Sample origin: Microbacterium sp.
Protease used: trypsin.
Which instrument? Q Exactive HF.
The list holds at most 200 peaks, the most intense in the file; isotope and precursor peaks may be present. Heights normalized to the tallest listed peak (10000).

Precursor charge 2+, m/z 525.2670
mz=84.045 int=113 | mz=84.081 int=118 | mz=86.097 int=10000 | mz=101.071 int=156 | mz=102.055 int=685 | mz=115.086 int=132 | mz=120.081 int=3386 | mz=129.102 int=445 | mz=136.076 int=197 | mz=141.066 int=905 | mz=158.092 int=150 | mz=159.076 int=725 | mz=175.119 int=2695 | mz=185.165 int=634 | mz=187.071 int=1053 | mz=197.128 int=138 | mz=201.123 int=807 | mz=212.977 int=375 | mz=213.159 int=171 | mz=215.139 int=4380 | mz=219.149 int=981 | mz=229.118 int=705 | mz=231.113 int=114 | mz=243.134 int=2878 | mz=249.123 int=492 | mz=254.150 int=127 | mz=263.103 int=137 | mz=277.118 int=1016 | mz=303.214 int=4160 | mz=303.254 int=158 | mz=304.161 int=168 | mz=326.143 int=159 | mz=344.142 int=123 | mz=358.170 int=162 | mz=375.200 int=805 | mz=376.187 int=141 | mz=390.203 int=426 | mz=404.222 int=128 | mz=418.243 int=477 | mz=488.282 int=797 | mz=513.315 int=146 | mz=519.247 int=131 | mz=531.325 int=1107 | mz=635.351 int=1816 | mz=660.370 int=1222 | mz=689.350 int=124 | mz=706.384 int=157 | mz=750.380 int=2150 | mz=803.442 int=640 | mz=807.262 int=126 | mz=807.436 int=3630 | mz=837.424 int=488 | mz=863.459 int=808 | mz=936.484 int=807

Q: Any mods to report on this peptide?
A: No.

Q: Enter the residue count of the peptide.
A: Peptide length = 9 residues.

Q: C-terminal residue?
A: R, arginine.

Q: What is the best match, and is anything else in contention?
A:
  ADLDFLAER [very high]

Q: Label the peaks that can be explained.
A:
175.119,y1
304.161,y2
375.200,y3
488.282,y4
635.351,y5
750.380,y6
863.459,y7
187.071,b2
158.092,y1-NH3
358.170,y3-NH3
159.076,a2
201.123,DL-CO internal
229.118,DL internal
263.103,DF internal
376.187,LDF internal
84.045,imm. E-H2O
86.097,imm. L/I
102.055,imm. E
120.081,imm. F

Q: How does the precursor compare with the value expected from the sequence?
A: Error in ppm: +0.5 (calculated m/z 525.2667).

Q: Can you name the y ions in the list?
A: y1, y2, y3, y4, y5, y6 and y7.